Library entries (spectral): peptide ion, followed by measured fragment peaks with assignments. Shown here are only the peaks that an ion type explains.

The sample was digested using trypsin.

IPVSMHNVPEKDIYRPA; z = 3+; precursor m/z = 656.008
(439.725 5) "b8++",(506.265 2) "y4",(616.824 2) "b11++",(651.339 2) "y11++",(666.300 7) "internal-PVSMHN",(719.877 2) "y12++",(734.382 6) "y6",(862.479 3) "y7",(1088.565 10) "y9",(1656.808 19) "y14"
(1755.875 27) "y15",(1834.896 3) "y16-H2O",(1852.940 12) "y16",(1966.011 100) "precursor"
ID confidence: firm

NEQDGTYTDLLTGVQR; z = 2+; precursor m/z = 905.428
(372.146 8) "b3",(459.258 10) "y4",(487.169 5) "b4",(560.310 19) "y5",(645.253 5) "b6",(673.390 4) "y6",(783.889 11) "y14++",(786.478 9) "y7",(790.297 7) "b7-H2O",(808.302 3) "b7"
(901.510 7) "y8",(1002.572 6) "y9",(1165.624 3) "y10",(1809.859 100) "precursor"
ID confidence: firm